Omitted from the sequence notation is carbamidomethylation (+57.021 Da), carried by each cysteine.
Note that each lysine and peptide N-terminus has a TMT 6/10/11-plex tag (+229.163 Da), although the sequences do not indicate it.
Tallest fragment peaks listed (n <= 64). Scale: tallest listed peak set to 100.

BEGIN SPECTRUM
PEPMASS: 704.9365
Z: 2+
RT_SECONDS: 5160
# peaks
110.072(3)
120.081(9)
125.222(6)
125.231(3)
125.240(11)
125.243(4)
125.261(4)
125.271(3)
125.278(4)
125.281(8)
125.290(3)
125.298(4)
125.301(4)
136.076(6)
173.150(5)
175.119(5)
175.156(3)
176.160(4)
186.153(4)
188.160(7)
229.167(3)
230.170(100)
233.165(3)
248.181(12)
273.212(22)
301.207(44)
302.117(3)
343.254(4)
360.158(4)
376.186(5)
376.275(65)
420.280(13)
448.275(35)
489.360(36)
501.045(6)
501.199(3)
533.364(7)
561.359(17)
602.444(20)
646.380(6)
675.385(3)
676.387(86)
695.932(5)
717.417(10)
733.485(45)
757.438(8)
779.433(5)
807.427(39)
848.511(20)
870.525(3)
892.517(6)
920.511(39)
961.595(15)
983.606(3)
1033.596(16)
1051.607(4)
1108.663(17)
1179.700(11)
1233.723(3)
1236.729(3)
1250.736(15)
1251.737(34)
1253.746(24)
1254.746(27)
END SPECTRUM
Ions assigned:
* 120.081 = imm F
* 230.170 = tag ion
* 273.212 = a1
* 301.207 = b1
* 360.158 = int. LDM
* 376.186 = int. FLD
* 376.275 = y1
* 420.280 = a2
* 448.275 = b2
* 489.360 = y2
* 533.364 = a3
* 561.359 = b3
* 602.444 = y3
* 676.387 = b4
* 695.932 = prec-18^2
* 733.485 = y4
* 779.433 = a5
* 807.427 = b5
* 848.511 = y5
* 892.517 = a6
* 920.511 = b6
* 961.595 = y6
* 1033.596 = b7
* 1108.663 = y7
Suggested sequence: AFLDMLLK
Estimated confidence: 0.99
Modified residues: only the fixed ones
Chemical formula: C61[13C]8H115N11[15N]2O15S
Intensity explained: 70%
Cleavages seen: 7 of 7
Order not fixed by the main ion series: none

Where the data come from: Sample from Gadus morhua. Liver lysed in urea, trypsin digested, TMT 10-plex labelled, high-pH reversed-phase fractionated into 8 fractions, 2-hour nano-LC gradient, Q Exactive HF. Recorded for this sample: material: liver. Protein cleavage by trypsin. Fragmentation mode: HCD.